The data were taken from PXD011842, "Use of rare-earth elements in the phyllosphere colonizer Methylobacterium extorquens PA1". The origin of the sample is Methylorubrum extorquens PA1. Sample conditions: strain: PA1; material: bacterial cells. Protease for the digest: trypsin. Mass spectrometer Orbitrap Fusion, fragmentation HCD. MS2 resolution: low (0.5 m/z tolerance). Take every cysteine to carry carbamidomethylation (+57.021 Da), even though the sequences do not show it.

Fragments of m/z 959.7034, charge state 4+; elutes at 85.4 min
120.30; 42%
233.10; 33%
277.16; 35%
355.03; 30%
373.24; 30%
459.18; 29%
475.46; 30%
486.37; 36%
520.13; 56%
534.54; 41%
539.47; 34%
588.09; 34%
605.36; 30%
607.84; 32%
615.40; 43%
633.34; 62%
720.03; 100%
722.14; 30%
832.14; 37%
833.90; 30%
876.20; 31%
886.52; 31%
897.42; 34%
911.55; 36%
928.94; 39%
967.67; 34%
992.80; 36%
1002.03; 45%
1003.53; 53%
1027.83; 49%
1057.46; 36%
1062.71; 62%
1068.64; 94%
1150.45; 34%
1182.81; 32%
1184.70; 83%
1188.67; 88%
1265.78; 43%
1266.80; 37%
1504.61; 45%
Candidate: IFESGVPVFGICYGQQTMAAQLGGEVEGGHHAEFGR (0.90)
Modifications: only the fixed ones
Intensity explained: 41%
Backbone bonds with an ion: 9 of 35
Taxon: Methylorubrum extorquens
Order taken from the database: I1-V6, P7-V8, F9-I11, Y13-Q16, T17-M18, A20-L22, G23-E27, G28-R36
Fragment ions: 967.67 is y9, 720.03 is y14²⁺, 876.20 is y17²⁺, 911.55 is y18²⁺, 1027.83 is y20²⁺, 1265.78 is y24²⁺, 897.42 is y25³⁺, 1504.61 is y28²⁺, 1003.53 is y28³⁺, 1068.64 is y30³⁺, 633.34 is b6, 475.46 is y9-H2O²⁺, 459.18 is b4-H2O, 233.10 is a2, 120.30 is imm(F)